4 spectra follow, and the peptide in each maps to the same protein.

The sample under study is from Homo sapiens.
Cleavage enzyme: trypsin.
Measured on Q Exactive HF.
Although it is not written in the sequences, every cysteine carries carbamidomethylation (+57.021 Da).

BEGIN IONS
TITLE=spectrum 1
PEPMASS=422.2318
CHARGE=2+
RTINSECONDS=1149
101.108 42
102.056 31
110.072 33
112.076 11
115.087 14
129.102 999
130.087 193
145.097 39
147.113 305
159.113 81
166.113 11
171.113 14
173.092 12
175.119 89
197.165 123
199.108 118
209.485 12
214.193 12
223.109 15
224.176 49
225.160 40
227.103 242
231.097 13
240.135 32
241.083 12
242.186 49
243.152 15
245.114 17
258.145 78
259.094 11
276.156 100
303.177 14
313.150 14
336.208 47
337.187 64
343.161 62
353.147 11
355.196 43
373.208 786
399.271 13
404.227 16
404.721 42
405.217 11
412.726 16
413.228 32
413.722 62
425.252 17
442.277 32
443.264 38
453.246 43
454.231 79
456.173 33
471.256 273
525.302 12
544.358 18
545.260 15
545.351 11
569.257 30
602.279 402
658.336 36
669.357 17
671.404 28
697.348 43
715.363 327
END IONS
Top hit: KLGGDPEK [almost certain]
What each peak is: a1 (101.108), imm E (102.056), y1-H2O (129.102), y1-NH3 (130.087), y1 (147.113), int. LG (171.113), int. PE-CO (199.108), a2 (214.193), b2-H2O (224.176), b2-NH3 (225.160), int. PE (227.103), b2 (242.186), y2-H2O (258.145), y2 (276.156), int. LGGD (343.161), y3-H2O (355.196), y3 (373.208), prec-H2O++ (413.228), prec-NH3++ (413.722), a5 (443.264), b5-H2O (453.246), b5-NH3 (454.231), b5 (471.256), y5 (545.260), y6 (602.279), a7 (669.357), b7 (697.348), y7 (715.363)

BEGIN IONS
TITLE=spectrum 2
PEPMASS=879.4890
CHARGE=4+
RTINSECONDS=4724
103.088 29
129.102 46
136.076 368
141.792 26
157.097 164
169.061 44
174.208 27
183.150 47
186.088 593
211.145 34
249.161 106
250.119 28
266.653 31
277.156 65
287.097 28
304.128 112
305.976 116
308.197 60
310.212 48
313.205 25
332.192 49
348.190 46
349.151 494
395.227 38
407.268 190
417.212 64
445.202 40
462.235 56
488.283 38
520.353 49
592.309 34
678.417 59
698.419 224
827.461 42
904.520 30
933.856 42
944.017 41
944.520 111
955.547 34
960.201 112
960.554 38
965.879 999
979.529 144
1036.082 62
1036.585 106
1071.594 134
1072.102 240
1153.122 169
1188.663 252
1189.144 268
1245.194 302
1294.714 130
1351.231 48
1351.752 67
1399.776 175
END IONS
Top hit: ANYLASPPLVIAYAIAGTIRIDFEKEPLGVNAK [almost certain]
What each peak is: y1-H2O (129.102), imm Y (136.076), int. GV (157.097), b2-NH3 (169.061), int. PL-CO (183.150), b2 (186.088), int. PL (211.145), int. YL-CO (249.161), int. YL (277.156), int. PPL (308.197), int. PLV (310.212), y3 (332.192), int. YLA (348.190), b3 (349.151), int. SPPL (395.227), int. PPLV (407.268), b4-NH3 (445.202), b4 (462.235), y5 (488.283), y7 (698.419), y8 (827.461), y17++ (944.017), y9 (955.547), y27+++ (965.879), y18++ (979.529), y19++ (1036.082), y19++ isotope (1036.585), y20++ (1071.594), y20++ isotope (1072.102), y21++ (1153.122), y22++ (1188.663), y23++ (1245.194), y24++ (1294.714), y26++ (1399.776)

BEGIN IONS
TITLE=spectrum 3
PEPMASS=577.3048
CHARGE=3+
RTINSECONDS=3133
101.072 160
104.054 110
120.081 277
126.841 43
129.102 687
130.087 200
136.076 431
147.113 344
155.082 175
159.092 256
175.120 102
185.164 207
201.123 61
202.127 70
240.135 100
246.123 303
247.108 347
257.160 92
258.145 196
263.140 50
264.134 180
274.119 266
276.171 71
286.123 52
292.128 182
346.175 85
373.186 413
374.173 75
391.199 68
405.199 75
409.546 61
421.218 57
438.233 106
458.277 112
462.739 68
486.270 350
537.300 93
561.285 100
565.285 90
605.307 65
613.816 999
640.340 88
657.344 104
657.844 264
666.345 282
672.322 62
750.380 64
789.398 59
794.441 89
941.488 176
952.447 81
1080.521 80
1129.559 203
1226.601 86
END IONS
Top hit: QYVIPGMFKEVYQK [almost certain]
What each peak is: a1 (101.072), imm M (104.054), imm F (120.081), y1-H2O (129.102), y1-NH3 (130.087), imm Y (136.076), y1 (147.113), int. PG (155.082), y2-H2O (257.160), y2-NH3 (258.145), int. YV (263.140), a2 (264.134), b2-H2O (274.119), int. FK (276.171), int. PGM (286.123), b2 (292.128), b3-H2O (373.186), b3-NH3 (374.173), b3 (391.199), y3 (438.233), y7-NH3++ (462.739), b4-H2O (486.270), y4 (537.300), int. PGMFK (561.285), y9++ (565.285), y10-NH3++ (605.307), y10++ (613.816), b6-H2O (640.340), y5 (666.345), b7 (789.398), y6 (794.441), y9 (1129.559), y10 (1226.601)

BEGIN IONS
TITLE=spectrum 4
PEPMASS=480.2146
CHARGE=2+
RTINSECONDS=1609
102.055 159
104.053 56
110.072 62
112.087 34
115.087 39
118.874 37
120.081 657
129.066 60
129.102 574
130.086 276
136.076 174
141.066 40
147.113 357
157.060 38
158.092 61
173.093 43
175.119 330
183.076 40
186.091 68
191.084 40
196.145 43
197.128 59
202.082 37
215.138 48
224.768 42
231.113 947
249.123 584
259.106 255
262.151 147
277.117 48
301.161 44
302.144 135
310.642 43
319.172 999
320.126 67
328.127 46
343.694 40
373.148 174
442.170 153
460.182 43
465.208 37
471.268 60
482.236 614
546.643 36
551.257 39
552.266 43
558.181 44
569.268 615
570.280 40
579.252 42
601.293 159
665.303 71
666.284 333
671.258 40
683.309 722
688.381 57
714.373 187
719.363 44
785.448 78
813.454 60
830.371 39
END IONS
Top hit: EFNSYGSR [almost certain]
What each peak is: a1 (102.055), imm R-NH3 (112.087), imm F (120.081), imm Y (136.076), y1-NH3 (158.092), y1 (175.119), int. NS (202.082), a2 (249.123), b2-H2O (259.106), y2 (262.151), b2 (277.117), y3-H2O (301.161), y3-NH3 (302.144), y3 (319.172), b3-H2O (373.148), b4-H2O (460.182), y4-NH3 (465.208), y4 (482.236), y5-H2O (551.257), y5 (569.268), y6-H2O (665.303), y6-NH3 (666.284), y6 (683.309), y7 (830.371)

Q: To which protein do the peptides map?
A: Cytoplasmic aconitate hydratase (ACO1, P21399).

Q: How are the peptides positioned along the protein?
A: KLGGDPEK (106-113), ANYLASPPLVIAYAIAGTIRIDFEKEPLGVNAK (548-580), QYVIPGMFKEVYQK (602-615), EFNSYGSR (705-712).

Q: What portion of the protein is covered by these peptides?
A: 7% (63 of 889 residues).